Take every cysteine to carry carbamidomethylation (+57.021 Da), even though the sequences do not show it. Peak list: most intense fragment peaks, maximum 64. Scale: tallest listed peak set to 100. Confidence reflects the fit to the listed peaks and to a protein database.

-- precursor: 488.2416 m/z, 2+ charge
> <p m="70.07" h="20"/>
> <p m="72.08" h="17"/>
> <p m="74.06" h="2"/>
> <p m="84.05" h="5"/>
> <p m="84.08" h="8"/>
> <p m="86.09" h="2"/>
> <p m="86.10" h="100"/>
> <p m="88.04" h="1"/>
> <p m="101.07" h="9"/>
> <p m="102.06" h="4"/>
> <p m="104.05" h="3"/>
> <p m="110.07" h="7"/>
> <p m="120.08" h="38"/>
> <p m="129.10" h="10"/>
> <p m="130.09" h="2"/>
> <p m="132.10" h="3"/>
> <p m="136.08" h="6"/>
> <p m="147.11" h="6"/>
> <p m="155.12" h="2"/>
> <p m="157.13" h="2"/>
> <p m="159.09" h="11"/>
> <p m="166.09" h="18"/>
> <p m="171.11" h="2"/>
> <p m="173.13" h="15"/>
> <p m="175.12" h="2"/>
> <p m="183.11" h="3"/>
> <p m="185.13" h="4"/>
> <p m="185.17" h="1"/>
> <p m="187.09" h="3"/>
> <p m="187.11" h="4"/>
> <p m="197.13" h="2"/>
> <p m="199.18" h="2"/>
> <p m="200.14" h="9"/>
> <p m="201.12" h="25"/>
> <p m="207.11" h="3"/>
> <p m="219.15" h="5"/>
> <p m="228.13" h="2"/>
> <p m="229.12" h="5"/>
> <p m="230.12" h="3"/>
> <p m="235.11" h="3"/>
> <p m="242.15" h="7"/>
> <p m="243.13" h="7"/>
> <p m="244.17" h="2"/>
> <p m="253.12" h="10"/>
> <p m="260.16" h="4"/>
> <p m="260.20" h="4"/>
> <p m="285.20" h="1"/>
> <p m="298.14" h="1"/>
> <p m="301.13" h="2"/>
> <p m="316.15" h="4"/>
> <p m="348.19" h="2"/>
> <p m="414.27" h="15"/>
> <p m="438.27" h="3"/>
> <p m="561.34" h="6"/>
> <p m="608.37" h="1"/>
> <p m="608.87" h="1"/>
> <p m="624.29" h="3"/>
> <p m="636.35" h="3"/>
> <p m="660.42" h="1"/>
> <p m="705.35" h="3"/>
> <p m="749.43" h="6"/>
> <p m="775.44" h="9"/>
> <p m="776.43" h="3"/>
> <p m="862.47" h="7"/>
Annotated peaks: imm(V) 72.08; imm(H) 110.07; imm(F) 120.08; imm(W) 159.09; y1 166.09; y2-H2O 235.11; y2 253.12; b3 301.13; b6 624.29; b7-H2O 705.35
Sequence: GGWVHSVSF (tentative, 55%)
Precursor neutral mass: 974.469 Da

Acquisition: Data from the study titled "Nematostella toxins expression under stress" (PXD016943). In terms of species, the sample is from Nematostella vectensis. Sample details: material: whole polyps (3 females pooled); strain: North Carolina population; treatment: control (20 °C, normal conditions). Proteolysis was carried out with trypsin. Spectra from Q Exactive, fragmentation method HCD.